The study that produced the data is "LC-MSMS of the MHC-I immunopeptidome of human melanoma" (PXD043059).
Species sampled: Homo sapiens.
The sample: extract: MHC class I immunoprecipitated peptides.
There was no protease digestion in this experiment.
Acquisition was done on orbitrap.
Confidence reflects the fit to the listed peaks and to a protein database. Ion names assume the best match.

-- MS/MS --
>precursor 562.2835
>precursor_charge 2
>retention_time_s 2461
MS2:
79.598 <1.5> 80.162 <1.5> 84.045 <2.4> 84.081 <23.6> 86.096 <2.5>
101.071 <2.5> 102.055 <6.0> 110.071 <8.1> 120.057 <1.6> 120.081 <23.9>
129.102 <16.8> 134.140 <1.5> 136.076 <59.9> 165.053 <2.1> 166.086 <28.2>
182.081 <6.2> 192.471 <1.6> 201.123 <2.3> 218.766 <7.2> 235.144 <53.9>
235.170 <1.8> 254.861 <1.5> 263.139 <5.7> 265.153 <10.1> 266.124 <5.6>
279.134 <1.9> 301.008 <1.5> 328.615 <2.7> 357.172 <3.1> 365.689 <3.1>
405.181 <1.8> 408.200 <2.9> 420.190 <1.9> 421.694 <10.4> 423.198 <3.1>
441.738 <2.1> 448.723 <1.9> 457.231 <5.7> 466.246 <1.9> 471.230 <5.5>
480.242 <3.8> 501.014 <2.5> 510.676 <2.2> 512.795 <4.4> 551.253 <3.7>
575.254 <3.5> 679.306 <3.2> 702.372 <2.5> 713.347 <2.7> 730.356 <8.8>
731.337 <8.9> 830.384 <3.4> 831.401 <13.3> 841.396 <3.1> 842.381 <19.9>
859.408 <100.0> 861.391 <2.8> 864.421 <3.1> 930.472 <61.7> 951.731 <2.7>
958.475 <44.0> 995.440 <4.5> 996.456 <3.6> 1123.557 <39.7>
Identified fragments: 84.05 Imm-E-18 | 84.08 Imm-K-17 | 101.07 Imm-Q | 102.06 Imm-E | 120.08 Imm-F | 166.09 y1 | 265.15 y2 | 357.17 b6-17^2 | 365.69 b6^2 | 421.69 b7-17^2 | 471.23 b8-17^2 | 702.37 a6 | 713.35 b6-17 | 730.36 b6 | 841.40 b7-18 | 842.38 b7-17 | 859.41 b7 | 864.42 y7 | 958.48 b8 | 1123.56 precursor
Ranking:
- KMRQGEEVF | 95%
Error: +2.9 ppm
Matched intensity: 51%
Source protein: Stalled ribosome sensor GCN1 (GCN1, Q92616)
Location: 2621-2629
Species: Homo sapiens
Stretches of unproven order: K1-M2, R3-E6